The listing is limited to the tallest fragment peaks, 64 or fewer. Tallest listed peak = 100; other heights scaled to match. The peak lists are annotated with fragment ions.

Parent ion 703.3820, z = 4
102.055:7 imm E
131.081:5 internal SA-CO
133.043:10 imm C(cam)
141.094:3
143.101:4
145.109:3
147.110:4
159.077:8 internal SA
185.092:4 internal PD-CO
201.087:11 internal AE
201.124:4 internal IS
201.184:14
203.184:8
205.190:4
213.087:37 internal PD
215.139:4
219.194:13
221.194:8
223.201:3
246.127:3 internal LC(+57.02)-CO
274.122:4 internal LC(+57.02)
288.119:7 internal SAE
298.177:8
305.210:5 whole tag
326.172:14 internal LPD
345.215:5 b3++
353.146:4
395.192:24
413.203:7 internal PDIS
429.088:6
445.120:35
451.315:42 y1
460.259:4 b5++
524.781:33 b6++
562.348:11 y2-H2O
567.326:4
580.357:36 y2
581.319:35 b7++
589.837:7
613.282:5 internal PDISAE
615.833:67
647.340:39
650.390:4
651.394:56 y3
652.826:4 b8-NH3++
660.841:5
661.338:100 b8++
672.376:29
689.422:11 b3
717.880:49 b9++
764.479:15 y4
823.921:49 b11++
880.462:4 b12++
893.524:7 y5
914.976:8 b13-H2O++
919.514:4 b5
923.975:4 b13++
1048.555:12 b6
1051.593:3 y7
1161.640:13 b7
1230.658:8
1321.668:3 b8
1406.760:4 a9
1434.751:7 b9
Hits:
1. (+304.21)-RLDTEELC(+57.02)LPDISAEIAEK(+304.21) | secure, 99%
Monoisotopic mass: 2809.4993 Da
Error: -0.1 ppm
Explained intensity: 68%
Cleavages seen: 14 of 18
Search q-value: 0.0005
Residues whose order the peaks leave open: R1-D3, T4-E5, P10-D11

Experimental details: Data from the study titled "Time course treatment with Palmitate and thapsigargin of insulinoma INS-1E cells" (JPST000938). In terms of species, the sample is from Rattus rattus. Experimental condition: material: INS-1E insulinoma cells; strain: INS-1E. The protease used was trypsin. These are HCD spectra acquired on LTQ Orbitrap Velos.